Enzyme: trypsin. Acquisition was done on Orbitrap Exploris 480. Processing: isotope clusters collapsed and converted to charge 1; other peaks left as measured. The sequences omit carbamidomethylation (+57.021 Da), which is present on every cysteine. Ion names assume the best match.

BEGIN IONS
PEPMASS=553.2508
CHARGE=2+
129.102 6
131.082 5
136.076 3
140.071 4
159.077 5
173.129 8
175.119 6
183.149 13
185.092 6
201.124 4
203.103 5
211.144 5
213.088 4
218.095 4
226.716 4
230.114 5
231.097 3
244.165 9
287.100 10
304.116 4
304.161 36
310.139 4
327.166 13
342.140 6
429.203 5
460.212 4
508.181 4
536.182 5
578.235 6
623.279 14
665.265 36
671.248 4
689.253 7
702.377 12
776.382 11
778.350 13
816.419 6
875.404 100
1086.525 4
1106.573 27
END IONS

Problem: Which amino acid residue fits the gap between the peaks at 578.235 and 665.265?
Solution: Gap of 87.030 observed, consistent with residue mass 87.032 for serine (S).

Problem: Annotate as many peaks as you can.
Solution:
  175.12 y1 +R
  304.16 y2 +E
  578.24 y4 +NC
  665.27 y5 +S
  778.35 y6 +L
  875.40 y7 +P
  231.10 b2 +ET
  429.20 y7-H2O 2+
  213.09 b2-H2O
  310.14 b3-H2O
  203.10 a2
  173.13 int(LS-CO)
  183.15 int(PL-CO)
  201.12 int(LS)
  211.14 int(PL)

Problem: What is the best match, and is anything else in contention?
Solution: ETPLSNCER [very high]

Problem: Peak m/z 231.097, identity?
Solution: At m/z 231.097: b2, corresponding to the first 2 residues (ET), charge 1+.

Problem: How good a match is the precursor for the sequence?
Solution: That is an error of +0.1 ppm, since the calculated m/z is 553.2508.